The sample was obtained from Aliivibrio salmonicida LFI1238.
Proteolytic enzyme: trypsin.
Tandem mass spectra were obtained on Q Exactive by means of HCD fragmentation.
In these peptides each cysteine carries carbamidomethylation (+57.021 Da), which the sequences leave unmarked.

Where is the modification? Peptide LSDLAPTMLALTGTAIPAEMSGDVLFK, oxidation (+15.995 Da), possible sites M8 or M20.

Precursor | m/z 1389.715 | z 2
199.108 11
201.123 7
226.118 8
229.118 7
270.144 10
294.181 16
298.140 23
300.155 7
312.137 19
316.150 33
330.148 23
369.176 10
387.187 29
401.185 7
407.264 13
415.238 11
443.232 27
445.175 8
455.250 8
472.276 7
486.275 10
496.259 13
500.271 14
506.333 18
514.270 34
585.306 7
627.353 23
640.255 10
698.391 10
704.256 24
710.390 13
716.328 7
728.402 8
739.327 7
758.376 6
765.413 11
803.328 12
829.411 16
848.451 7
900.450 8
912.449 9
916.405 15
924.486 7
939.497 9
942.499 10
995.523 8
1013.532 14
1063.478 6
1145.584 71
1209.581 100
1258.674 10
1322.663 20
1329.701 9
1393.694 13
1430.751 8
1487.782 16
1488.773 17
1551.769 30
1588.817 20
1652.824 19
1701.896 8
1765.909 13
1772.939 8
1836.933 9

The modification is on M20: LSDLAPTMLALTGTAIPAEM[Oxidation]SGDVLFK. Ion evidence (y11 at 1209.581, y12 at 1322.663 and y15 at 1551.769) fits M20, not M8.

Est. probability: 0.95
Ion assignments:
199.11  internal PT
201.12  b2
229.12  internal DL
270.14  internal APT
294.18  y2
298.14  b3-H2O
300.16  internal DLA
312.14  internal PTM-H2O
316.15  b3
330.15  internal PTM
387.19  internal SDLA
401.19  internal APTM
407.26  y3
443.23  internal PTML
445.18  internal PAEM[Oxidation]
472.28  a5
500.27  b5
506.33  y4
514.27  internal PTMLA
627.35  internal PTMLAL
765.41  y7
829.41  b8
848.45  y8-CH4SO
912.45  y8
924.49  b9-H2O
942.50  b9
995.52  b10-H2O
1013.53  b10
1145.58  y11-CH4SO
1209.58  y11
1258.67  y12-CH4SO
1322.66  y12
1329.70  y13-CH4SO
1393.69  y13
1430.75  y14-CH4SO
1487.78  y15-CH4SO
1488.77  y15-CH4SO 13C
1551.77  y15
1588.82  y16-CH4SO
1652.82  y16
1701.90  y17-CH4SO
1765.91  y17
1772.94  y18-CH4SO
1836.93  y18